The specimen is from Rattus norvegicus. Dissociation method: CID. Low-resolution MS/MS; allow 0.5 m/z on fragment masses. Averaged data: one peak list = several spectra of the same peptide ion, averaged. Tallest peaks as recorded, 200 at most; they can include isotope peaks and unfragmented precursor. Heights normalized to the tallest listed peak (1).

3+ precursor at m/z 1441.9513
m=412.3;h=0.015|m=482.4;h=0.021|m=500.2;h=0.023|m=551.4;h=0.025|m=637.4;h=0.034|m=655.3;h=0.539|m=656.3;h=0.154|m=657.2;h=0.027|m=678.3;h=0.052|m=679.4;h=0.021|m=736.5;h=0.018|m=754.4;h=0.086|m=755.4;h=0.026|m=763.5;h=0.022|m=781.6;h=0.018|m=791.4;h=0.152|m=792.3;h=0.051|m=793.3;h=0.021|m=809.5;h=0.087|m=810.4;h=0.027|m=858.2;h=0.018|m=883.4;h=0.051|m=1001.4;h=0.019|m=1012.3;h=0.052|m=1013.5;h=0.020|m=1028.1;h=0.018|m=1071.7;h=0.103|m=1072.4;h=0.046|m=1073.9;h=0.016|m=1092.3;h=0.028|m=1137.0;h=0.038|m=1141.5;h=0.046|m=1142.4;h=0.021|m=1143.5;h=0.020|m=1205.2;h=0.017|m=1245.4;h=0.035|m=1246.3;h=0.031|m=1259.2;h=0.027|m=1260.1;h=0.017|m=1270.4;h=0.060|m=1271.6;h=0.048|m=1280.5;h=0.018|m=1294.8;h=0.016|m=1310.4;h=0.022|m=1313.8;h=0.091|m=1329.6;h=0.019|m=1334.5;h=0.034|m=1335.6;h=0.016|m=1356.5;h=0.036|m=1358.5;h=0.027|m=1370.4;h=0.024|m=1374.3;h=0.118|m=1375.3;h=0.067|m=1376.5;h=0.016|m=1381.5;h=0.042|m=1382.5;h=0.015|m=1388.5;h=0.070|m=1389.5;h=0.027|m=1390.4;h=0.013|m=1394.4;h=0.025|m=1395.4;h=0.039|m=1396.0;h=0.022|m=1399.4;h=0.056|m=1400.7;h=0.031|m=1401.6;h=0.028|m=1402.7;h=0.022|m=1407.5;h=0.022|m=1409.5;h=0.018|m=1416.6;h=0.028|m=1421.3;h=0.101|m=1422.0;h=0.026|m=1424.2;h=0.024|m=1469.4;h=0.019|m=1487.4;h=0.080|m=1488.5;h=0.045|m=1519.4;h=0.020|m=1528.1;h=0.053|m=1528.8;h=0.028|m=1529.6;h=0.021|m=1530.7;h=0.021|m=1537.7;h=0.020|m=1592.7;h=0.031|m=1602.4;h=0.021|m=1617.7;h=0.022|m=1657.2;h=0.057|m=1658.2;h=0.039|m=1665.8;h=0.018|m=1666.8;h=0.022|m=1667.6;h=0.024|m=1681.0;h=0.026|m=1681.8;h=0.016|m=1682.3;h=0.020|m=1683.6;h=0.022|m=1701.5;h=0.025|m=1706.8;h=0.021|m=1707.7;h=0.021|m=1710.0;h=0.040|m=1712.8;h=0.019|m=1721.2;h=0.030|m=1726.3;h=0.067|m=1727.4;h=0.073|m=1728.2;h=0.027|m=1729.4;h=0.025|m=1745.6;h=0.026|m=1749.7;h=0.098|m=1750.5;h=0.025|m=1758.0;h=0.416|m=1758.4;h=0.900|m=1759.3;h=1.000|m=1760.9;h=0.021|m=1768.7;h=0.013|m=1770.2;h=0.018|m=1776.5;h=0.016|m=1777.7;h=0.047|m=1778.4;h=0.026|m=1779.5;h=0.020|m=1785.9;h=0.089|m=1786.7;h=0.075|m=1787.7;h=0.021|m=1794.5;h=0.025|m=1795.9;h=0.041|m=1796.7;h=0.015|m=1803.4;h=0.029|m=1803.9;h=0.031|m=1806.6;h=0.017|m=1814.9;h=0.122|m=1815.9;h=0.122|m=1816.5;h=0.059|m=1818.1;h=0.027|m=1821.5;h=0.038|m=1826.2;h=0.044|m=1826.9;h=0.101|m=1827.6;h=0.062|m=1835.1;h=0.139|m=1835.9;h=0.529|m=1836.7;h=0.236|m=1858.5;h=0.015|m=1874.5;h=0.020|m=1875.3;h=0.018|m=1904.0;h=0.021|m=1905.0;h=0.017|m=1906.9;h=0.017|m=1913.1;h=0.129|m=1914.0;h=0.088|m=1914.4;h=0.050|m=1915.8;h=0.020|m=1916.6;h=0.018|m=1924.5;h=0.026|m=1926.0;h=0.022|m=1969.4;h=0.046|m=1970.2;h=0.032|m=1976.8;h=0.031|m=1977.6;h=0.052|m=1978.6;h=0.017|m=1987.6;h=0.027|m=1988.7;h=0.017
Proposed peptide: EEKLPVLPPM(+15.99)EEEEEEEEPEEEEEEEEEEVPGEQPK
Certainty: very strong
Mods: oxidation on M10
Theoretical neutral mass: 4322.8319 Da
Peaks accounted for:
| m/z | ion |
|---|---|
| 655.3 | y6 |
| 754.4 | y7 |
| 883.4 | y8 |
| 1141.5 | y10 |
| 1915.8 | y16 |
| 1071.7 | y18^2 |
| 1758.4 | y29^2 |
| 1814.9 | y30^2 |
| 1913.1 | y32^2 |
| 1969.4 | y33^2 |
| 500.2 | b4 |
| 809.5 | b7 |
| 1537.7 | b13 |
| 1666.8 | b14 |
| 1795.9 | b15 |
| 1721.2 | b28^2 |
| 1785.9 | b29^2 |
| 1835.1 | b30^2 |
| 1976.8 | b33^2 |
| 791.4 | b7-H2O |
| 656.3 | y6 13C |
| 755.4 | y7 13C |
| 792.3 | b7-H2O 13C |
| 810.4 | b7 13C |
| 1142.4 | y10 13C |